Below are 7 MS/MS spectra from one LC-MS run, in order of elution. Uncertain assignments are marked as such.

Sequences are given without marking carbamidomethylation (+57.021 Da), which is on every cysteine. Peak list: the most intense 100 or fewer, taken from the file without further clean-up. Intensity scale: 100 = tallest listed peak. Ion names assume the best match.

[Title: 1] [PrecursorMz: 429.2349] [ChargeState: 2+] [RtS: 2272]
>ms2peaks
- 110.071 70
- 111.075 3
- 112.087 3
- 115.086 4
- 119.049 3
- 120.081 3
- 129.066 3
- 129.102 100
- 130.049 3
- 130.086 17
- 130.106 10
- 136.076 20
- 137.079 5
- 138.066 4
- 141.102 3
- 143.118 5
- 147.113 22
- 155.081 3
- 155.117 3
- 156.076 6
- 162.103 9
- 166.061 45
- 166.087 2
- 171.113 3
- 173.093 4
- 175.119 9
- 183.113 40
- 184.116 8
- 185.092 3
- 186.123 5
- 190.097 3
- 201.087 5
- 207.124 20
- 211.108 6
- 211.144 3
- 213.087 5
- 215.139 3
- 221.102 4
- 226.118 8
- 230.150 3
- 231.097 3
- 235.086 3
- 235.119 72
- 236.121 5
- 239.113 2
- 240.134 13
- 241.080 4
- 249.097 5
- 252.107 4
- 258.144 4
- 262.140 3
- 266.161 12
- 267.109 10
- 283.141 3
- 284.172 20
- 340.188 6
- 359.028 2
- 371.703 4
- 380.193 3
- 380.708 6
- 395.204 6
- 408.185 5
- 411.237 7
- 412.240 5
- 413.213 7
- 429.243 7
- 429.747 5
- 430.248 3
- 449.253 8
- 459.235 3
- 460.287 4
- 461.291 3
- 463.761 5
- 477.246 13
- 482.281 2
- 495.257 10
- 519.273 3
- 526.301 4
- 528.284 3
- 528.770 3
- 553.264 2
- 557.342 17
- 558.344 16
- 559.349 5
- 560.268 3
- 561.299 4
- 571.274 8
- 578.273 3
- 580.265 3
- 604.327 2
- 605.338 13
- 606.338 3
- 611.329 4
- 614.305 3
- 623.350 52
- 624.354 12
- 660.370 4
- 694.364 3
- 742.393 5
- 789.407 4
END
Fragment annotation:
147.113	y1+
284.172	y2+
413.213	y3+
526.301	y4+
623.350	y5+
380.708	y6++
235.119	b2+
129.102	y1-H2O+
130.086	y1-NH3+
266.161	y2-H2O+
395.204	y3-H2O+
605.338	y5-H2O+
742.393	y6-H2O+
371.703	y6-H2O++
207.124	a2+
340.188	internal PLE
380.193	internal LEH
477.246	internal HPLE
110.071	H immonium
111.075	H immonium isotope
130.106	y1-H2O+ isotope
236.121	b2+ isotope
606.338	y5-H2O+ isotope
624.354	y5+ isotope
Shortlist:
  PHPLEHK (high)
Modified residues: none | Mass error: -0.3 ppm | Intensity explained: 52% | Source protein: DNA-directed RNA polymerase II subunit RPB11 (Polr2j, O08740) | Location: 64-70 | Precursor neutral mass: 856.455 Da

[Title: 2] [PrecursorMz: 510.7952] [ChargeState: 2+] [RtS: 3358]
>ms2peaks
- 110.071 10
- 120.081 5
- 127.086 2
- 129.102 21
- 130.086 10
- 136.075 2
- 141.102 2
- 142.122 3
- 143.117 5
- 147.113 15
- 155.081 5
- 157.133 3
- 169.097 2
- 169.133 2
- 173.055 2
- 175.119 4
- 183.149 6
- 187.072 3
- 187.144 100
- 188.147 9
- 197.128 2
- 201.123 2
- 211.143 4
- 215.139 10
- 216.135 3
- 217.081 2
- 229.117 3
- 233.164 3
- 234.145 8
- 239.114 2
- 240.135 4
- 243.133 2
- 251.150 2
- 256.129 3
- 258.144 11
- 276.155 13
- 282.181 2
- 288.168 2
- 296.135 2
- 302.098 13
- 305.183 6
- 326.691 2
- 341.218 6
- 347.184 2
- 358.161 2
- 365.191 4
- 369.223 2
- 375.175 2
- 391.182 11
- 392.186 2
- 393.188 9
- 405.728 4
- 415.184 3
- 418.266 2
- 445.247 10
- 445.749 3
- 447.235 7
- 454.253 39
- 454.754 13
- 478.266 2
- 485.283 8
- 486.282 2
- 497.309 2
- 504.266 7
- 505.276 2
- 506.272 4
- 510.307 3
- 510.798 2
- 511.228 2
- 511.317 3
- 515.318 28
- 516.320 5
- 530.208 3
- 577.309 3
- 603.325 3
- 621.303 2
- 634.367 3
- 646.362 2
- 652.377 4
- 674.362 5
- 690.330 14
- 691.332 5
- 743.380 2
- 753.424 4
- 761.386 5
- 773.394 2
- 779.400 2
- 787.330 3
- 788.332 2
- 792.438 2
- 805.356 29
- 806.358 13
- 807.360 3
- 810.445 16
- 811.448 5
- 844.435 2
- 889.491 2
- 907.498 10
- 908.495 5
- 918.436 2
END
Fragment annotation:
147.113	y1+
234.145	y2+
305.183	y3+
418.266	y4+
515.318	y5+
652.377	y6+
326.691	y6++
753.424	y7+
810.445	y8+
405.728	y8++
907.498	y9+
454.253	y9++
211.143	b2+
506.272	b5+
603.325	b6+
129.102	y1-H2O+
130.086	y1-NH3+
216.135	y2-H2O+
497.309	y5-H2O+
634.367	y6-H2O+
792.438	y8-H2O+
889.491	y9-H2O+
445.247	y9-H2O++
183.149	a2+
510.798	precursor++
256.129	internal PGT
282.181	internal PLA
296.135	internal GTH
393.188	internal PGTH
110.071	H immonium
445.749	y9-H2O++ isotope
454.754	y9++ isotope
516.320	y5+ isotope
811.448	y8+ isotope
908.495	y9+ isotope
Shortlist:
  LPGTHPLASK (high)
Modified residues: none | Mass error: -0.5 ppm | Intensity explained: 41% | Source protein: Uridine 5'-monophosphate synthase (Umps, P13439) | Location: 233-242 | Precursor neutral mass: 1019.576 Da

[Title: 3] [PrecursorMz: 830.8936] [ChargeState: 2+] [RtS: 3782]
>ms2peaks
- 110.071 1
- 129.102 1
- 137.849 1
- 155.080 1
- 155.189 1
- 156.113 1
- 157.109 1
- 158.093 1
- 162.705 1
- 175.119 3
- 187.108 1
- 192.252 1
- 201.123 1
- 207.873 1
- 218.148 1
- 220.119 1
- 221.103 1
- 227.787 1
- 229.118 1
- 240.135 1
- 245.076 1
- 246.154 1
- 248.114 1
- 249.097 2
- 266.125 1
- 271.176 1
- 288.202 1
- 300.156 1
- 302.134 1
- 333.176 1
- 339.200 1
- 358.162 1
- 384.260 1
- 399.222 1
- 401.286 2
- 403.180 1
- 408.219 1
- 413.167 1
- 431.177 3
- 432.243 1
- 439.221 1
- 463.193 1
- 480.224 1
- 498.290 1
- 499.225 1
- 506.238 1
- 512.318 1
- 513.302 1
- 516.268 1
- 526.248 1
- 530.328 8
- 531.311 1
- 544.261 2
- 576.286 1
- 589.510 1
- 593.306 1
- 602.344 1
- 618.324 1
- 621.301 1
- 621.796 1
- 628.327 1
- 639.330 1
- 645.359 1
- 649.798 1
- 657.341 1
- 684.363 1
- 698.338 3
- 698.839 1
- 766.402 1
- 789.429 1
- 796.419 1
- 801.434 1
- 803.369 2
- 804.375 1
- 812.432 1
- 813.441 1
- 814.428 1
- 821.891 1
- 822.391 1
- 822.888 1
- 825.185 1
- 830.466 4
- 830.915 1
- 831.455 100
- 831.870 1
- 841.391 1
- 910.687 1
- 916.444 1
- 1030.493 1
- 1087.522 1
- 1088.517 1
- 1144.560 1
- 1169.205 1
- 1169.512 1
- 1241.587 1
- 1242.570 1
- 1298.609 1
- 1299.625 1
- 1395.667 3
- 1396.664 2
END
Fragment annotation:
175.119	y1+
246.154	y2+
506.238	y4+
803.369	y7+
916.444	y8+
1030.493	y9+
1087.522	y10+
544.261	y10++
1241.587	y12+
621.301	y12++
1298.609	y13+
649.798	y13++
1395.667	y14+
698.338	y14++
266.125	b2+
157.109	y1-H2O+
158.093	y1-NH3+
248.114	b2-H2O+
249.097	b2-NH3+
403.180	b4-NH3+
841.391	b9-NH3+
821.891	precursor-H2O++
110.071	H immonium
698.839	y14++ isotope
804.375	y7+ isotope
822.391	precursor-H2O++ isotope
822.888	precursor-H2O++ 2nd isotope
1088.517	y10+ isotope
1396.664	y14+ isotope
Shortlist:
  QHPGPGGNIPAEMEAR (high)
Modified residues: none | Mass error: -3.7 ppm | Intensity explained: 15% | Source protein: AHNAK nucleoprotein 2 (Ahnak2, A0A7N9VR94) | Location: 3059-3074 | Precursor neutral mass: 1659.773 Da

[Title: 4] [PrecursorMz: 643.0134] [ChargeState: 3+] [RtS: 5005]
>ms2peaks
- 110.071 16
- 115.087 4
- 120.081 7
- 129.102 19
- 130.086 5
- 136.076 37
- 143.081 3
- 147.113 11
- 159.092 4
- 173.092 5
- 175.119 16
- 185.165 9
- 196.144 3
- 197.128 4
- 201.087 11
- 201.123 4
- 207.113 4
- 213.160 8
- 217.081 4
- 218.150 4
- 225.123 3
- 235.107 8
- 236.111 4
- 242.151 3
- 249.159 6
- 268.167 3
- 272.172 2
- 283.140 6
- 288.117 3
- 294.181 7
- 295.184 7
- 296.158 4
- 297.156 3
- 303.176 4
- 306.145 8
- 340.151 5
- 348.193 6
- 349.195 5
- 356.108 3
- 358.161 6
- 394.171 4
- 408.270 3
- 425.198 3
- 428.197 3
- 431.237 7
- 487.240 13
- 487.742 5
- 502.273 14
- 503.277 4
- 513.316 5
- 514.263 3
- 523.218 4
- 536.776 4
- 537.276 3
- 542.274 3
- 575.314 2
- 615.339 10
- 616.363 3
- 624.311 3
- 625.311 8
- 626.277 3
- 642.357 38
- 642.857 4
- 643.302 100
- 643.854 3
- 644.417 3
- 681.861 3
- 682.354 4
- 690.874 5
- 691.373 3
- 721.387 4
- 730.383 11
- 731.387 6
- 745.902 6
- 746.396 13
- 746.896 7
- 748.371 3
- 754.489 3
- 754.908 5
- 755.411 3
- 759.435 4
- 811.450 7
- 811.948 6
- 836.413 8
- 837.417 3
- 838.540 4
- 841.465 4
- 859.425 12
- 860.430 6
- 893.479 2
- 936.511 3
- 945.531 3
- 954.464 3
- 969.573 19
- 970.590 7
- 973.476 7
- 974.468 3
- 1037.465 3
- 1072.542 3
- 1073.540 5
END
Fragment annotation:
147.113	y1+
759.435	y6+
969.573	y8+
690.874	y12++
754.908	y13++
811.450	y14++
143.081	b2+
306.145	b3+
129.102	y1-H2O+
130.086	y1-NH3+
745.902	y13-H2O++
746.396	y13-NH3++
115.087	a2+
283.140	internal N(-17.03)GK
340.151	internal LDE-H2O
348.193	internal AYL
358.161	internal LDE
136.076	Y immonium
691.373	y12++ isotope
746.896	y13-NH3++ isotope
755.411	y13++ isotope
811.948	y14++ isotope
Shortlist:
  AAYLQEN(-17.03)GKPLDEVLRK (very low)
Precursor neutral mass: 1926.018 Da

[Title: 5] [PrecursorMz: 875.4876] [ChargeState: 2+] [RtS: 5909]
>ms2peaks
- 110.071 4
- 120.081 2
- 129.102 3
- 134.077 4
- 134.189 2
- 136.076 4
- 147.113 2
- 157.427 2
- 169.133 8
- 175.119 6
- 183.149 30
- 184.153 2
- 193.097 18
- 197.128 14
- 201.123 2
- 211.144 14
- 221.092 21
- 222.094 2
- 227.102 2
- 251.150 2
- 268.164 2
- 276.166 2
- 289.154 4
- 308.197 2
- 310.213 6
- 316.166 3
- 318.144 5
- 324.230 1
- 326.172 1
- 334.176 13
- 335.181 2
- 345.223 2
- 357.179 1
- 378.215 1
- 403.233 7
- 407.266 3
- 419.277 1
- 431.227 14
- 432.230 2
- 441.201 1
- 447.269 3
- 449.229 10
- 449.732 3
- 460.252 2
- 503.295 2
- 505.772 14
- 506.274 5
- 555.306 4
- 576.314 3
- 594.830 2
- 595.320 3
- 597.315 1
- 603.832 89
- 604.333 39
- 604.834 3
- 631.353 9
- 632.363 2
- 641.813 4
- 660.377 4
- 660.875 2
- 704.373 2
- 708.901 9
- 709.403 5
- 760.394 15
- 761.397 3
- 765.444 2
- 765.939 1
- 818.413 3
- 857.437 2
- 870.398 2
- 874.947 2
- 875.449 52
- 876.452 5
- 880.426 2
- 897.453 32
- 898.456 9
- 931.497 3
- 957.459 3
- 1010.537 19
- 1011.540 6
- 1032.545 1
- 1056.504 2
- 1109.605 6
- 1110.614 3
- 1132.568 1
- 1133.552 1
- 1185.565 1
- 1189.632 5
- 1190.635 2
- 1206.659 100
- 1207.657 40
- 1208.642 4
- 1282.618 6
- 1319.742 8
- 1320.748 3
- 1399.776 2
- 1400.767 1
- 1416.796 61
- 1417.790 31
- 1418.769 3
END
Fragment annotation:
175.119	y1+
276.166	y2+
503.295	y4+
631.353	y5+
760.394	y6+
897.453	y7+
449.229	y7++
1010.537	y8+
505.772	y8++
1109.605	y9+
555.306	y9++
1206.659	y10+
603.832	y10++
1319.742	y11+
660.377	y11++
1416.796	y12+
708.901	y12++
765.444	y13++
221.092	b2+
334.176	b3+
431.227	b4+
880.426	y7-NH3+
1189.632	y10-NH3+
594.830	y10-H2O++
595.320	y10-NH3++
1399.776	y12-NH3+
316.166	b3-H2O+
193.097	a2+
403.233	a4+
169.133	internal PV-CO
183.149	internal IP-CO
197.128	internal PV
211.144	internal IP
251.150	internal IH
308.197	internal PIP
310.213	internal IPV
324.230	internal IPI
407.266	internal PIPV
447.269	internal PVIH
576.314	internal PVIHE
704.373	internal PVIHEQ
110.071	H immonium
136.076	Y immonium
184.153	internal IP-CO isotope
222.094	b2+ isotope
335.181	b3+ isotope
432.230	b4+ isotope
449.732	y7++ isotope
506.274	y8++ isotope
604.333	y10++ isotope
604.834	y10++ 2nd isotope
660.875	y11++ isotope
709.403	y12++ isotope
761.397	y6+ isotope
765.939	y13++ isotope
898.456	y7+ isotope
1011.540	y8+ isotope
1110.614	y9+ isotope
1190.635	y10-NH3+ isotope
1207.657	y10+ isotope
1320.748	y11+ isotope
1417.790	y12+ isotope
Shortlist:
  GYIPIPVIHEQNITR (high)
Modified residues: none | Mass error: +1.9 ppm | Intensity explained: 84% | Source protein: BAG family molecular chaperone regulator 3 (Bag3, Q9JLV1) | Location: 210-224 | Precursor neutral mass: 1748.961 Da

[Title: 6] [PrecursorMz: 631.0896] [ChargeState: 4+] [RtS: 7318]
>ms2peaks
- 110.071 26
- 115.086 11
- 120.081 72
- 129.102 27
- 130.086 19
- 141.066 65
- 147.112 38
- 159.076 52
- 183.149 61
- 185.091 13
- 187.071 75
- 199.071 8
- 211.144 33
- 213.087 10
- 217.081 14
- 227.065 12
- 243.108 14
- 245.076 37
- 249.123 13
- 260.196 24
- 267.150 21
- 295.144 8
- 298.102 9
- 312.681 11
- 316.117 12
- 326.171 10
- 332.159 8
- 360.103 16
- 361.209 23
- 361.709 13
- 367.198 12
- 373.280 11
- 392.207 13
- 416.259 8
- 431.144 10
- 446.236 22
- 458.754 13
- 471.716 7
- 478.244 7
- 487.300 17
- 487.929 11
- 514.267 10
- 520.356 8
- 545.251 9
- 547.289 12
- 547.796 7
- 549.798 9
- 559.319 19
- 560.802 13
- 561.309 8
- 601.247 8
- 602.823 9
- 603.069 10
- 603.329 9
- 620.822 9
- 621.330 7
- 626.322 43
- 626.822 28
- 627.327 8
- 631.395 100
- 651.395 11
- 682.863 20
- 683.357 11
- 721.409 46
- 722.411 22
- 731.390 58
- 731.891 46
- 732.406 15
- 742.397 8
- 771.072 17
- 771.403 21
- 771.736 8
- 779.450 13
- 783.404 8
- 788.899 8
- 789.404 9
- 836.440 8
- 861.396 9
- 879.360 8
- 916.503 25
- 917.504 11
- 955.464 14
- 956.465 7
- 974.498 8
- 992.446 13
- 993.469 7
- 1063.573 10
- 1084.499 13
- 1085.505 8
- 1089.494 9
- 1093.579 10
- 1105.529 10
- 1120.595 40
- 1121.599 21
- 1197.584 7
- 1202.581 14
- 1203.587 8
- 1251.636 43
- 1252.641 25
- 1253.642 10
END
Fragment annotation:
446.236	y4+
559.319	y5+
783.404	y7+
392.207	y7++
955.464	y9+
1084.499	y10+
1197.584	y11+
771.072	y21+++
602.823	y22++++
211.144	b2+
183.149	a2+
110.071	H immonium
120.081	F immonium
603.069	y22++++ isotope
771.403	y21+++ isotope
771.736	y21+++ 2nd isotope
956.465	y9+ isotope
1085.505	y10+ isotope
Shortlist:
  IPSAELRPLFSILEGDSHISSPR (low)
Precursor neutral mass: 2520.329 Da

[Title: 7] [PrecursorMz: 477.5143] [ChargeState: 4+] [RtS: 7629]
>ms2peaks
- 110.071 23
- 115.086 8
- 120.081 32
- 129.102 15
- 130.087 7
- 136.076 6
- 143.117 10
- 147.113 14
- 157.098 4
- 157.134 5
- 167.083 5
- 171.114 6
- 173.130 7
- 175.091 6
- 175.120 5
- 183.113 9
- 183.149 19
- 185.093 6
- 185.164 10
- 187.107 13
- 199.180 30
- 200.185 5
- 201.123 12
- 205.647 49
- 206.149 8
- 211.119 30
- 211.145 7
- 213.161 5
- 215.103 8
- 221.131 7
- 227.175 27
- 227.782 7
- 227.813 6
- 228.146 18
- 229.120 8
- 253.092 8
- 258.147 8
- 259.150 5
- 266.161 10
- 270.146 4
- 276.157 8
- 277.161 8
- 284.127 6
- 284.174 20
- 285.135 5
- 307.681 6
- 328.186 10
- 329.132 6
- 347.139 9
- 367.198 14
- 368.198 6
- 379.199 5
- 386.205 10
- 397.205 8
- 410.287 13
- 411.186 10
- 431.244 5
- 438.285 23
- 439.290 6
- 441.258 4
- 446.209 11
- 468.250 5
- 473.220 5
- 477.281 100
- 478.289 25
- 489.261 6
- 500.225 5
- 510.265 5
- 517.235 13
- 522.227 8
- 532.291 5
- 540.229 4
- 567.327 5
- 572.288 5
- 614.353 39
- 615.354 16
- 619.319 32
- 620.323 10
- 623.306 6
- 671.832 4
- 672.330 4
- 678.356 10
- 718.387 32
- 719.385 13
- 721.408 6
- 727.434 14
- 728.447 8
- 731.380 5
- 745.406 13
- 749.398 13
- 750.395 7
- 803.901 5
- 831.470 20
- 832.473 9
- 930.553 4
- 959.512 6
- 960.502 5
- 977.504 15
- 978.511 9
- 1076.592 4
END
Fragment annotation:
147.113	y1+
284.174	y2+
431.244	y3+
532.291	y4+
619.319	y5+
718.387	y6+
831.470	y7+
930.553	y8+
228.146	b2+
438.285	b4+
567.327	b5+
678.356	b6+
749.398	b7+
977.504	b9+
489.261	b9++
1076.592	b10+
129.102	y1-H2O+
130.087	y1-NH3+
266.161	y2-H2O+
211.119	b2-NH3+
731.380	b7-H2O+
959.512	b9-H2O+
960.502	b9-NH3+
410.287	a4+
328.186	internal LDV
411.186	internal E(-18.01)ALD
473.220	internal STFH
110.071	H immonium
120.081	F immonium
439.290	b4+ isotope
620.323	y5+ isotope
719.385	y6+ isotope
750.395	b7+ isotope
832.473	y7+ isotope
978.511	b9+ isotope
Shortlist:
  ARPLEE(-18.01)ALDVIVSTFHK (fairly high)
Modified residues: dehydration on E6 | Mass error: -1.7 ppm | Intensity explained: 39% | Source protein: Protein S100-A4 (S100a4, P07091) | Location: 2-18 | Precursor neutral mass: 1906.028 Da

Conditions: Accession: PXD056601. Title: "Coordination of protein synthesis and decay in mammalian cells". Source organism: Mus musculus. Proteolysis was carried out with trypsin. The instrument in this experiment was Orbitrap Exploris 480; ions were fragmented by HCD.